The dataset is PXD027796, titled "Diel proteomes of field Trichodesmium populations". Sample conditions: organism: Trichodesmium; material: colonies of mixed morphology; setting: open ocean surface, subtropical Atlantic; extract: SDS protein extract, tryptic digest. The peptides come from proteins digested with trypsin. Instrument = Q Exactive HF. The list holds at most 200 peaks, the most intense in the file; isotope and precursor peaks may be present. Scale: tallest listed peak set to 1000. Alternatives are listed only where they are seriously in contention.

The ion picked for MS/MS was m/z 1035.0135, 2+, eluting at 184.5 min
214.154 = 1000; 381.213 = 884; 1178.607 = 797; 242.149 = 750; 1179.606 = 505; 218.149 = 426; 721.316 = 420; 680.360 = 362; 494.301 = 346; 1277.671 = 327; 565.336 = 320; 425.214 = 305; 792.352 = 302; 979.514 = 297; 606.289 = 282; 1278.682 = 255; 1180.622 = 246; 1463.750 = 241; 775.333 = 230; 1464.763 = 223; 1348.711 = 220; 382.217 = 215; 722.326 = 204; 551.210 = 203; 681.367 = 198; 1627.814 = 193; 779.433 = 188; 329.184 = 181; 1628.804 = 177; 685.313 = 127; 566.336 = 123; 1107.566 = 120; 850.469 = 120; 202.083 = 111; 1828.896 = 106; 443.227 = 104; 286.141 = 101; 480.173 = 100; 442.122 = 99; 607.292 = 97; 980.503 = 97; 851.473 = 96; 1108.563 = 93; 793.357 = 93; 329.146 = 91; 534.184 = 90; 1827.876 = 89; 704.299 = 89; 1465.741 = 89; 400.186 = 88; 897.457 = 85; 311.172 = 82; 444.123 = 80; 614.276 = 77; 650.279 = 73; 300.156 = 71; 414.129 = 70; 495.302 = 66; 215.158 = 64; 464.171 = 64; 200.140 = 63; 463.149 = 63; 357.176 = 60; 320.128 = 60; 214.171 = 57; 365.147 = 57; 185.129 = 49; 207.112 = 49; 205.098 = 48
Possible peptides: {"[Carbamidomethyl]-LASNYDAVAQEAVDAIYAK": "medium, 75%"}
Neutral mass: 2068.012 Da
Interpreted peaks: 185.129: internal AI; 200.140: y2-H2O+; 202.083: internal SN; 214.154: a2+; 215.158: a2+ isotope; 218.149: y2+; 242.149: b2+; 286.141: internal DAV; 300.156: internal EAV; 311.172: b3-H2O+; 329.146: internal AQE; 329.184: b3+; 357.176: internal DAVA; 365.147: internal SNY; 381.213: y3+; 382.217: y3+ isotope; 400.186: internal AQEA; 425.214: b4-H2O+; 443.227: b4+; 480.173: internal SNYD; 494.301: y4+; 495.302: y4+ isotope; 565.336: y5+; 566.336: y5+ isotope; 606.289: b5+; 607.292: b5+ isotope; 680.360: y6+; 681.367: y6+ isotope; 704.299: b6-NH3+; 721.316: b6+; 722.326: b6+ isotope; 775.333: b7-NH3+; 779.433: y7+; 792.352: b7+; 793.357: b7+ isotope; 850.469: y8+; 851.473: y8+ isotope; 979.514: y9+; 1107.566: y10+; 1108.563: y10+ isotope; 1178.607: y11+; 1179.606: y11+ isotope; 1277.671: y12+; 1278.682: y12+ isotope; 1348.711: y13+; 1463.750: y14+; 1464.763: y14+ isotope; 1827.876: y17+